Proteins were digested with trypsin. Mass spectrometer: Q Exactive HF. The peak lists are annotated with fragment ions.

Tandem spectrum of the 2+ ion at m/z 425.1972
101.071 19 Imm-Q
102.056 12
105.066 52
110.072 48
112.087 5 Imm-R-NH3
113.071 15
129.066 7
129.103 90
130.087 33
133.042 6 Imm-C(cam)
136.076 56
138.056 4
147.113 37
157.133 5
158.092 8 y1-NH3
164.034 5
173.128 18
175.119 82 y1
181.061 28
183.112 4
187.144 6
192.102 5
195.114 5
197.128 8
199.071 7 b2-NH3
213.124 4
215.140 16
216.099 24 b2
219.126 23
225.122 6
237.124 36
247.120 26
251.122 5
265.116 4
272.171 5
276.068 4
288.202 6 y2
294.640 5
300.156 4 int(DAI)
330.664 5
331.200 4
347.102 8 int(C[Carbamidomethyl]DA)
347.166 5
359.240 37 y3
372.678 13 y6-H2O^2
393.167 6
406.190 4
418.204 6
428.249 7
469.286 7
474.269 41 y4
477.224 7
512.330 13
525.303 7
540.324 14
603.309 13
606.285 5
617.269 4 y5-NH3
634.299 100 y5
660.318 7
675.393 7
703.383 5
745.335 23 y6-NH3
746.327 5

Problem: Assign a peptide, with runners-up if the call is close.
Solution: SQC[Carbamidomethyl]DAIR (0.99)

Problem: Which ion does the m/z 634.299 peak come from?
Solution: Ion: y5. m/z: 634.299. Corresponds to the last 5 residues (CDAIR), charge 1+.

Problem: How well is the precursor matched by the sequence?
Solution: Theory gives m/z 425.1978; the error is then -1.4 ppm.

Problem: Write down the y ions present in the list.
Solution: y1, y2, y3, y4 and y5.

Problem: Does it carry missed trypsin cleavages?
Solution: None present.